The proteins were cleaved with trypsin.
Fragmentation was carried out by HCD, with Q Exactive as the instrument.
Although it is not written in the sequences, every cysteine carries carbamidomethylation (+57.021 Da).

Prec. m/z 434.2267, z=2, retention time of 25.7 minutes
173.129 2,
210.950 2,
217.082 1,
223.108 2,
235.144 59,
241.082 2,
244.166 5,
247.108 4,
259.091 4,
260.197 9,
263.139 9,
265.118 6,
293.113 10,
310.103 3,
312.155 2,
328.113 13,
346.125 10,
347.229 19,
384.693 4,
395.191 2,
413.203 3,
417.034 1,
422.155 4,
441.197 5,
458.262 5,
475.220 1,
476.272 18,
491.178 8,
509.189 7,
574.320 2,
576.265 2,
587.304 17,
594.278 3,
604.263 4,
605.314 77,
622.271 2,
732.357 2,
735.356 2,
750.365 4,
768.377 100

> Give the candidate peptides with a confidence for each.
VYEESIK (secure)

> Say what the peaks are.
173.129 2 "n/a",
210.950 2 "n/a",
217.082 1 "internal ES",
223.108 2 "n/a",
235.144 59 "a2+",
241.082 2 "internal EE-H2O",
244.166 5 "n/a",
247.108 4 "n/a",
259.091 4 "internal EE",
260.197 9 "y2+",
263.139 9 "b2+",
265.118 6 "internal YE-CO",
293.113 10 "internal YE",
310.103 3 "n/a",
312.155 2 "n/a",
328.113 13 "internal EES-H2O",
346.125 10 "internal EES",
347.229 19 "y3+",
384.693 4 "y6++",
395.191 2 "n/a",
413.203 3 "n/a",
417.034 1 "n/a",
422.155 4 "internal YEE",
441.197 5 "n/a",
458.262 5 "y4-H2O+",
475.220 1 "n/a",
476.272 18 "y4+",
491.178 8 "n/a",
509.189 7 "internal YEES",
574.320 2 "n/a",
576.265 2 "n/a",
587.304 17 "y5-H2O+",
594.278 3 "n/a",
604.263 4 "n/a",
605.314 77 "y5+",
622.271 2 "n/a",
732.357 2 "n/a",
735.356 2 "n/a",
750.365 4 "y6-H2O+",
768.377 100 "y6+"

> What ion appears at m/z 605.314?
What appears at m/z 605.314 is y5+, namely the last 5 residues (EESIK), charge 1+.

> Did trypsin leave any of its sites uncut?
No missed sites.